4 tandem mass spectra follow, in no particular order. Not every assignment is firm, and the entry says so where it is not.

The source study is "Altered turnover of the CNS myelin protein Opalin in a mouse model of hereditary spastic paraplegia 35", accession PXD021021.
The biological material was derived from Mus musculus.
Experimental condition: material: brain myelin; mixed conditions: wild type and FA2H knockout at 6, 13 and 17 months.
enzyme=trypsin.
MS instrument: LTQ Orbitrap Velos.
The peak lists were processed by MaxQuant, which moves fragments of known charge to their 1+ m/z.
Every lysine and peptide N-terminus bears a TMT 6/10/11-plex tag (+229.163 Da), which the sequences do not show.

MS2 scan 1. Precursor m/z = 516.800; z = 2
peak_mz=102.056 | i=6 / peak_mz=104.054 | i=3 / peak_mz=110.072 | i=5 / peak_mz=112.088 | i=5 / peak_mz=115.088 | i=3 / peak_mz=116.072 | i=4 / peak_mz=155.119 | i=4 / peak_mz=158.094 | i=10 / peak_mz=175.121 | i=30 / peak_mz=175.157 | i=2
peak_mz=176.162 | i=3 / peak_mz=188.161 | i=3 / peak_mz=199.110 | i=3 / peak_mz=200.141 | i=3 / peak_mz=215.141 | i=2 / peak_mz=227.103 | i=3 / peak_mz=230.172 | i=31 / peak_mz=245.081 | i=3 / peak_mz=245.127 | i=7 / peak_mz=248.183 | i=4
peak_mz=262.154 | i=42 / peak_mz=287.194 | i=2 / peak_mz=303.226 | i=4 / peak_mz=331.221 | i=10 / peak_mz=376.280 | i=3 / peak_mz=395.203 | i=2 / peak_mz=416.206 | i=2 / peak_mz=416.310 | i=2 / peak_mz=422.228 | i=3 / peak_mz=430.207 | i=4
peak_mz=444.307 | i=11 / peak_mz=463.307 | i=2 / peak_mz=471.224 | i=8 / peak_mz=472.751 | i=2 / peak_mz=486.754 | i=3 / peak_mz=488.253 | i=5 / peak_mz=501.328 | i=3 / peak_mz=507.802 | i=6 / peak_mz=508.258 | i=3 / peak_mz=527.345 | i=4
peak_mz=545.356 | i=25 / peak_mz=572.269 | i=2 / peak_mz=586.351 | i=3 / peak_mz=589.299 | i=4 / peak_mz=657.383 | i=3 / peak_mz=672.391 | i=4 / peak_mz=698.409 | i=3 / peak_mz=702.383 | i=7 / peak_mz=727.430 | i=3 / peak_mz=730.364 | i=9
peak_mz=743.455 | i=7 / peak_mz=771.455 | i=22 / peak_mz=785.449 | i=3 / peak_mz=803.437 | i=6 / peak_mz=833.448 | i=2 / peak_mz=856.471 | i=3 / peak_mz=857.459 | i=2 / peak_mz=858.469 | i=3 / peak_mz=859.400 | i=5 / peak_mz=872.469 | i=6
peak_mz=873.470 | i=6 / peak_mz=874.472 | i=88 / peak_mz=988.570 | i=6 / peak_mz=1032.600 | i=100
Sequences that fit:
1. TITPESR (moderate)
Peaks accounted for:
peak_mz=102.056 | i=6 | annotation=immonium E / peak_mz=104.054 | i=3 | annotation=unknown / peak_mz=110.072 | i=5 | annotation=unknown / peak_mz=112.088 | i=5 | annotation=immonium R-NH3 / peak_mz=115.088 | i=3 | annotation=unknown / peak_mz=116.072 | i=4 | annotation=unknown / peak_mz=155.119 | i=4 | annotation=unknown / peak_mz=158.094 | i=10 | annotation=y1-NH3 / peak_mz=175.121 | i=30 | annotation=y1 / peak_mz=175.157 | i=2 | annotation=unknown
peak_mz=176.162 | i=3 | annotation=unknown / peak_mz=188.161 | i=3 | annotation=unknown / peak_mz=199.110 | i=3 | annotation=unknown / peak_mz=200.141 | i=3 | annotation=unknown / peak_mz=215.141 | i=2 | annotation=unknown / peak_mz=227.103 | i=3 | annotation=unknown / peak_mz=230.172 | i=31 | annotation=intact tag / peak_mz=245.081 | i=3 | annotation=unknown / peak_mz=245.127 | i=7 | annotation=y2-NH3 / peak_mz=248.183 | i=4 | annotation=unknown
peak_mz=262.154 | i=42 | annotation=y2 / peak_mz=287.194 | i=2 | annotation=unknown / peak_mz=303.226 | i=4 | annotation=a1 / peak_mz=331.221 | i=10 | annotation=b1 / peak_mz=376.280 | i=3 | annotation=unknown / peak_mz=395.203 | i=2 | annotation=unknown / peak_mz=416.206 | i=2 | annotation=unknown / peak_mz=416.310 | i=2 | annotation=a2 / peak_mz=422.228 | i=3 | annotation=unknown / peak_mz=430.207 | i=4 | annotation=unknown
peak_mz=444.307 | i=11 | annotation=b2 / peak_mz=463.307 | i=2 | annotation=unknown / peak_mz=471.224 | i=8 | annotation=y4-NH3 / peak_mz=472.751 | i=2 | annotation=unknown / peak_mz=486.754 | i=3 | annotation=unknown / peak_mz=488.253 | i=5 | annotation=y4 / peak_mz=501.328 | i=3 | annotation=unknown / peak_mz=507.802 | i=6 | annotation=parent-H2O++ / peak_mz=508.258 | i=3 | annotation=unknown / peak_mz=527.345 | i=4 | annotation=b3-H2O
peak_mz=545.356 | i=25 | annotation=b3 / peak_mz=572.269 | i=2 | annotation=y5-NH3 / peak_mz=586.351 | i=3 | annotation=unknown / peak_mz=589.299 | i=4 | annotation=y5 / peak_mz=657.383 | i=3 | annotation=unknown / peak_mz=672.391 | i=4 | annotation=unknown / peak_mz=698.409 | i=3 | annotation=unknown / peak_mz=702.383 | i=7 | annotation=y6 / peak_mz=727.430 | i=3 | annotation=unknown / peak_mz=730.364 | i=9 | annotation=unknown
peak_mz=743.455 | i=7 | annotation=a5 / peak_mz=771.455 | i=22 | annotation=b5 / peak_mz=785.449 | i=3 | annotation=unknown / peak_mz=803.437 | i=6 | annotation=unknown / peak_mz=833.448 | i=2 | annotation=unknown / peak_mz=856.471 | i=3 | annotation=unknown / peak_mz=857.459 | i=2 | annotation=unknown / peak_mz=858.469 | i=3 | annotation=unknown / peak_mz=859.400 | i=5 | annotation=unknown / peak_mz=872.469 | i=6 | annotation=unknown
peak_mz=873.470 | i=6 | annotation=unknown / peak_mz=874.472 | i=88 | annotation=unknown / peak_mz=988.570 | i=6 | annotation=unknown / peak_mz=1032.600 | i=100 | annotation=parent

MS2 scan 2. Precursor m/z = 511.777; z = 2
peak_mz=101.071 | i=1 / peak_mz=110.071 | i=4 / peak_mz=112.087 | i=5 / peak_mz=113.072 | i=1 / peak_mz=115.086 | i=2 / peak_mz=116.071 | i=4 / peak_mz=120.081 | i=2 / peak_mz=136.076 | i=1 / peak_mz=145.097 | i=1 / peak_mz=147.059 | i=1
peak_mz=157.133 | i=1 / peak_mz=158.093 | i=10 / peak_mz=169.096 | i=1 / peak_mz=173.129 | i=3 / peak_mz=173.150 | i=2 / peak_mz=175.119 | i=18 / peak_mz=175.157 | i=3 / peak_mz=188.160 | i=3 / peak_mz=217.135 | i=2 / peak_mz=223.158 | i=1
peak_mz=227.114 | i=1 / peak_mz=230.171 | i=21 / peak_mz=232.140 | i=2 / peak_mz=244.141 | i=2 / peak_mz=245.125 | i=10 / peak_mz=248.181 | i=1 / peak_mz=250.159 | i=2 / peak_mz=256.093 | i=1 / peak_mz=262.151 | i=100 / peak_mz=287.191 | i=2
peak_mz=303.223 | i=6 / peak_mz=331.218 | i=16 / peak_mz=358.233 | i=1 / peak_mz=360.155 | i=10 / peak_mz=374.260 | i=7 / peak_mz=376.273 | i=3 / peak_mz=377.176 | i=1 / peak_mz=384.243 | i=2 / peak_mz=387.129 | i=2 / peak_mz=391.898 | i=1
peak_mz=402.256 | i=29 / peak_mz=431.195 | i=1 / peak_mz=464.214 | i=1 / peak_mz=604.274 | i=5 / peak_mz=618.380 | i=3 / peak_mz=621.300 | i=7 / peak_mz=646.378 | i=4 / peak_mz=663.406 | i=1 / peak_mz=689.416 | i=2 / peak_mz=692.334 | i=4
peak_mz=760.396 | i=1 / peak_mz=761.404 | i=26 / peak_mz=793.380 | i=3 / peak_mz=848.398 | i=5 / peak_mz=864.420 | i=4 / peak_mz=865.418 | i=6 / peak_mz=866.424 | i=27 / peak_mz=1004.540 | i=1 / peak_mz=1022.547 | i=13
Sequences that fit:
1. TAPFDSR (weak)
Peaks accounted for:
peak_mz=101.071 | i=1 | annotation=unknown / peak_mz=110.071 | i=4 | annotation=unknown / peak_mz=112.087 | i=5 | annotation=immonium R-NH3 / peak_mz=113.072 | i=1 | annotation=unknown / peak_mz=115.086 | i=2 | annotation=unknown / peak_mz=116.071 | i=4 | annotation=unknown / peak_mz=120.081 | i=2 | annotation=immonium F / peak_mz=136.076 | i=1 | annotation=unknown / peak_mz=145.097 | i=1 | annotation=unknown / peak_mz=147.059 | i=1 | annotation=unknown
peak_mz=157.133 | i=1 | annotation=unknown / peak_mz=158.093 | i=10 | annotation=y1-NH3 / peak_mz=169.096 | i=1 | annotation=int. AP / peak_mz=173.129 | i=3 | annotation=unknown / peak_mz=173.150 | i=2 | annotation=unknown / peak_mz=175.119 | i=18 | annotation=y1 / peak_mz=175.157 | i=3 | annotation=unknown / peak_mz=188.160 | i=3 | annotation=unknown / peak_mz=217.135 | i=2 | annotation=unknown / peak_mz=223.158 | i=1 | annotation=unknown
peak_mz=227.114 | i=1 | annotation=unknown / peak_mz=230.171 | i=21 | annotation=intact tag / peak_mz=232.140 | i=2 | annotation=unknown / peak_mz=244.141 | i=2 | annotation=y2-H2O / peak_mz=245.125 | i=10 | annotation=y2-NH3 / peak_mz=248.181 | i=1 | annotation=unknown / peak_mz=250.159 | i=2 | annotation=unknown / peak_mz=256.093 | i=1 | annotation=unknown / peak_mz=262.151 | i=100 | annotation=y2 / peak_mz=287.191 | i=2 | annotation=unknown
peak_mz=303.223 | i=6 | annotation=a1 / peak_mz=331.218 | i=16 | annotation=b1 / peak_mz=358.233 | i=1 | annotation=unknown / peak_mz=360.155 | i=10 | annotation=y3-NH3 / peak_mz=374.260 | i=7 | annotation=a2 / peak_mz=376.273 | i=3 | annotation=unknown / peak_mz=377.176 | i=1 | annotation=y3 / peak_mz=384.243 | i=2 | annotation=b2-H2O / peak_mz=387.129 | i=2 | annotation=unknown / peak_mz=391.898 | i=1 | annotation=unknown
peak_mz=402.256 | i=29 | annotation=b2 / peak_mz=431.195 | i=1 | annotation=int. APFD / peak_mz=464.214 | i=1 | annotation=unknown / peak_mz=604.274 | i=5 | annotation=y5-NH3 / peak_mz=618.380 | i=3 | annotation=a4 / peak_mz=621.300 | i=7 | annotation=y5 / peak_mz=646.378 | i=4 | annotation=b4 / peak_mz=663.406 | i=1 | annotation=unknown / peak_mz=689.416 | i=2 | annotation=unknown / peak_mz=692.334 | i=4 | annotation=y6
peak_mz=760.396 | i=1 | annotation=unknown / peak_mz=761.404 | i=26 | annotation=b5 / peak_mz=793.380 | i=3 | annotation=unknown / peak_mz=848.398 | i=5 | annotation=unknown / peak_mz=864.420 | i=4 | annotation=unknown / peak_mz=865.418 | i=6 | annotation=unknown / peak_mz=866.424 | i=27 | annotation=unknown / peak_mz=1004.540 | i=1 | annotation=unknown / peak_mz=1022.547 | i=13 | annotation=parent

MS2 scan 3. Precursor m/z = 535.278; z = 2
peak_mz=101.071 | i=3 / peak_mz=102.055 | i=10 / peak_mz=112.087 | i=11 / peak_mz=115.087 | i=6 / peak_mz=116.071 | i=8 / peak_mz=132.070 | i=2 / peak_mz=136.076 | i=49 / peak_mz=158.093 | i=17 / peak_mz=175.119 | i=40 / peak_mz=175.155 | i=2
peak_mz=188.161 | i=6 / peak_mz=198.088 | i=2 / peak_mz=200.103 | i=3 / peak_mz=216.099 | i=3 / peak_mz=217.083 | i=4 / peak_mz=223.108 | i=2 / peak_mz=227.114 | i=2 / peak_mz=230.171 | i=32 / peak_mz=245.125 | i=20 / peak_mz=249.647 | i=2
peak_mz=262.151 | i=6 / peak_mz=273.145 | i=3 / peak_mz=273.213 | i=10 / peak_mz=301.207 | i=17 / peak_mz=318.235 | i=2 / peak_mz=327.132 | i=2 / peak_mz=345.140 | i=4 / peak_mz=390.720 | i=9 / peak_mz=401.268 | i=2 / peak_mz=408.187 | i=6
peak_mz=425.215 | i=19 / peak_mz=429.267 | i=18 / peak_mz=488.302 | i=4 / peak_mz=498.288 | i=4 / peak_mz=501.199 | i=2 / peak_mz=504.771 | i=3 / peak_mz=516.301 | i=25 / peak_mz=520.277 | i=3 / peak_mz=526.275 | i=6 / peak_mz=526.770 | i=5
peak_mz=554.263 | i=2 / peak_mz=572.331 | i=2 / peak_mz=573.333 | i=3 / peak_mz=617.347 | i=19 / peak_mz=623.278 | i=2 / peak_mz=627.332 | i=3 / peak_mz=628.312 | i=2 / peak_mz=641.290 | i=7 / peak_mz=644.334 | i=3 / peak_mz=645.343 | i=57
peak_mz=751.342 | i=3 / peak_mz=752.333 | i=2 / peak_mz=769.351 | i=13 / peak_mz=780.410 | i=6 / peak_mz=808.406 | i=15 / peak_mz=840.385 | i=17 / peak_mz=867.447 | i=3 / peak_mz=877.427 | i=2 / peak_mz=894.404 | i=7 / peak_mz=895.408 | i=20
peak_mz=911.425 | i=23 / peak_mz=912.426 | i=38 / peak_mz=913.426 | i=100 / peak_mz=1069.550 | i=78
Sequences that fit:
1. AQSEYSR (strong)
Bond coverage: 6 of 6
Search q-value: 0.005
Peaks accounted for:
peak_mz=101.071 | i=3 | annotation=immonium Q / peak_mz=102.055 | i=10 | annotation=immonium E / peak_mz=112.087 | i=11 | annotation=immonium R-NH3 / peak_mz=115.087 | i=6 | annotation=unknown / peak_mz=116.071 | i=8 | annotation=unknown / peak_mz=132.070 | i=2 | annotation=unknown / peak_mz=136.076 | i=49 | annotation=immonium Y / peak_mz=158.093 | i=17 | annotation=y1-NH3 / peak_mz=175.119 | i=40 | annotation=y1 / peak_mz=175.155 | i=2 | annotation=unknown
peak_mz=188.161 | i=6 | annotation=unknown / peak_mz=198.088 | i=2 | annotation=int. QS-H2O / peak_mz=200.103 | i=3 | annotation=unknown / peak_mz=216.099 | i=3 | annotation=int. QS / peak_mz=217.083 | i=4 | annotation=int. SE / peak_mz=223.108 | i=2 | annotation=unknown / peak_mz=227.114 | i=2 | annotation=unknown / peak_mz=230.171 | i=32 | annotation=intact tag / peak_mz=245.125 | i=20 | annotation=y2-NH3 / peak_mz=249.647 | i=2 | annotation=unknown
peak_mz=262.151 | i=6 | annotation=y2 / peak_mz=273.145 | i=3 | annotation=unknown / peak_mz=273.213 | i=10 | annotation=a1 / peak_mz=301.207 | i=17 | annotation=b1 / peak_mz=318.235 | i=2 | annotation=unknown / peak_mz=327.132 | i=2 | annotation=int. QSE-H2O / peak_mz=345.140 | i=4 | annotation=int. QSE / peak_mz=390.720 | i=9 | annotation=unknown / peak_mz=401.268 | i=2 | annotation=a2 / peak_mz=408.187 | i=6 | annotation=y3-NH3
peak_mz=425.215 | i=19 | annotation=y3 / peak_mz=429.267 | i=18 | annotation=b2 / peak_mz=488.302 | i=4 | annotation=a3 / peak_mz=498.288 | i=4 | annotation=b3-H2O / peak_mz=501.199 | i=2 | annotation=unknown / peak_mz=504.771 | i=3 | annotation=unknown / peak_mz=516.301 | i=25 | annotation=b3 / peak_mz=520.277 | i=3 | annotation=unknown / peak_mz=526.275 | i=6 | annotation=parent-H2O++ / peak_mz=526.770 | i=5 | annotation=parent-NH3++
peak_mz=554.263 | i=2 | annotation=y4 / peak_mz=572.331 | i=2 | annotation=unknown / peak_mz=573.333 | i=3 | annotation=unknown / peak_mz=617.347 | i=19 | annotation=a4 / peak_mz=623.278 | i=2 | annotation=y5-H2O / peak_mz=627.332 | i=3 | annotation=b4-H2O / peak_mz=628.312 | i=2 | annotation=b4-NH3 / peak_mz=641.290 | i=7 | annotation=y5 / peak_mz=644.334 | i=3 | annotation=unknown / peak_mz=645.343 | i=57 | annotation=b4
peak_mz=751.342 | i=3 | annotation=y6-H2O / peak_mz=752.333 | i=2 | annotation=unknown / peak_mz=769.351 | i=13 | annotation=y6 / peak_mz=780.410 | i=6 | annotation=a5 / peak_mz=808.406 | i=15 | annotation=b5 / peak_mz=840.385 | i=17 | annotation=unknown / peak_mz=867.447 | i=3 | annotation=unknown / peak_mz=877.427 | i=2 | annotation=b6-H2O / peak_mz=894.404 | i=7 | annotation=unknown / peak_mz=895.408 | i=20 | annotation=unknown
peak_mz=911.425 | i=23 | annotation=unknown / peak_mz=912.426 | i=38 | annotation=unknown / peak_mz=913.426 | i=100 | annotation=unknown / peak_mz=1069.550 | i=78 | annotation=parent

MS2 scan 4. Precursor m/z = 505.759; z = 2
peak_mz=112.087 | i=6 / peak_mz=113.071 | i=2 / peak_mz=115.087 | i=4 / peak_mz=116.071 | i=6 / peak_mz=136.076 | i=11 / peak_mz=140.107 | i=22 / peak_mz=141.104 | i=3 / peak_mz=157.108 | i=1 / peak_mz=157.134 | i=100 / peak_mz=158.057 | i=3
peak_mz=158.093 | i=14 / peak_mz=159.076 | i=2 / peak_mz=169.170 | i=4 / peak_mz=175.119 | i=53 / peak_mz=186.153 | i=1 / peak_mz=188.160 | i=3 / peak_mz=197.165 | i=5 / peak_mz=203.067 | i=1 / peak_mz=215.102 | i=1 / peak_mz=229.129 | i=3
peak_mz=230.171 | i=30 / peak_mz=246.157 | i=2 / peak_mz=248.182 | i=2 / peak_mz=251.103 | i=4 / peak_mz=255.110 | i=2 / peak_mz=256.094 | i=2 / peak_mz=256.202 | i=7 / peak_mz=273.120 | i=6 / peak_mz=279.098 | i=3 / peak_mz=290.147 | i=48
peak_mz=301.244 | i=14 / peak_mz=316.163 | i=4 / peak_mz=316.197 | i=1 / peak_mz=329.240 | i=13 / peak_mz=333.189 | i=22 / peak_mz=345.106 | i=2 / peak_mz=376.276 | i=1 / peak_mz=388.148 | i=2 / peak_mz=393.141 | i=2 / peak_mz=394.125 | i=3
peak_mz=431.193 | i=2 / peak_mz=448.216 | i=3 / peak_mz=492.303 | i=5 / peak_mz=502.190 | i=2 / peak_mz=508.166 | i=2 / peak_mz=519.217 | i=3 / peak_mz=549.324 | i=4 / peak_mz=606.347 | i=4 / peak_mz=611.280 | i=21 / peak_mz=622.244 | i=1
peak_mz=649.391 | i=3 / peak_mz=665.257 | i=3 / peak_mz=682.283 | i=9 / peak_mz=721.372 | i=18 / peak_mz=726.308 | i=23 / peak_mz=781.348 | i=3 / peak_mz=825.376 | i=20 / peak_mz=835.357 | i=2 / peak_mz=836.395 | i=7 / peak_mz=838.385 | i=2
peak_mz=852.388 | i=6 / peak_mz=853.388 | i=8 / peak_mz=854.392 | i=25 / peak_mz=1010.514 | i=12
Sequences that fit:
1. VYGGDDR (moderate)
Peaks accounted for:
peak_mz=112.087 | i=6 | annotation=immonium R-NH3 / peak_mz=113.071 | i=2 | annotation=unknown / peak_mz=115.087 | i=4 | annotation=unknown / peak_mz=116.071 | i=6 | annotation=unknown / peak_mz=136.076 | i=11 | annotation=immonium Y / peak_mz=140.107 | i=22 | annotation=unknown / peak_mz=141.104 | i=3 | annotation=unknown / peak_mz=157.108 | i=1 | annotation=y1-H2O / peak_mz=157.134 | i=100 | annotation=unknown / peak_mz=158.057 | i=3 | annotation=unknown
peak_mz=158.093 | i=14 | annotation=y1-NH3 / peak_mz=159.076 | i=2 | annotation=unknown / peak_mz=169.170 | i=4 | annotation=unknown / peak_mz=175.119 | i=53 | annotation=y1 / peak_mz=186.153 | i=1 | annotation=unknown / peak_mz=188.160 | i=3 | annotation=unknown / peak_mz=197.165 | i=5 | annotation=unknown / peak_mz=203.067 | i=1 | annotation=unknown / peak_mz=215.102 | i=1 | annotation=unknown / peak_mz=229.129 | i=3 | annotation=unknown
peak_mz=230.171 | i=30 | annotation=intact tag / peak_mz=246.157 | i=2 | annotation=unknown / peak_mz=248.182 | i=2 | annotation=unknown / peak_mz=251.103 | i=4 | annotation=y5-H2O++ / peak_mz=255.110 | i=2 | annotation=unknown / peak_mz=256.094 | i=2 | annotation=unknown / peak_mz=256.202 | i=7 | annotation=unknown / peak_mz=273.120 | i=6 | annotation=y2-NH3 / peak_mz=279.098 | i=3 | annotation=unknown / peak_mz=290.147 | i=48 | annotation=y2
peak_mz=301.244 | i=14 | annotation=a1 / peak_mz=316.163 | i=4 | annotation=unknown / peak_mz=316.197 | i=1 | annotation=unknown / peak_mz=329.240 | i=13 | annotation=b1 / peak_mz=333.189 | i=22 | annotation=unknown / peak_mz=345.106 | i=2 | annotation=int. GGDD / peak_mz=376.276 | i=1 | annotation=unknown / peak_mz=388.148 | i=2 | annotation=y3-NH3 / peak_mz=393.141 | i=2 | annotation=int. YGGD / peak_mz=394.125 | i=3 | annotation=unknown
peak_mz=431.193 | i=2 | annotation=unknown / peak_mz=448.216 | i=3 | annotation=unknown / peak_mz=492.303 | i=5 | annotation=b2 / peak_mz=502.190 | i=2 | annotation=y5-NH3 / peak_mz=508.166 | i=2 | annotation=unknown / peak_mz=519.217 | i=3 | annotation=y5 / peak_mz=549.324 | i=4 | annotation=b3 / peak_mz=606.347 | i=4 | annotation=b4 / peak_mz=611.280 | i=21 | annotation=unknown / peak_mz=622.244 | i=1 | annotation=unknown
peak_mz=649.391 | i=3 | annotation=unknown / peak_mz=665.257 | i=3 | annotation=y6-NH3 / peak_mz=682.283 | i=9 | annotation=y6 / peak_mz=721.372 | i=18 | annotation=b5 / peak_mz=726.308 | i=23 | annotation=unknown / peak_mz=781.348 | i=3 | annotation=unknown / peak_mz=825.376 | i=20 | annotation=unknown / peak_mz=835.357 | i=2 | annotation=unknown / peak_mz=836.395 | i=7 | annotation=b6 / peak_mz=838.385 | i=2 | annotation=unknown
peak_mz=852.388 | i=6 | annotation=unknown / peak_mz=853.388 | i=8 | annotation=unknown / peak_mz=854.392 | i=25 | annotation=unknown / peak_mz=1010.514 | i=12 | annotation=parent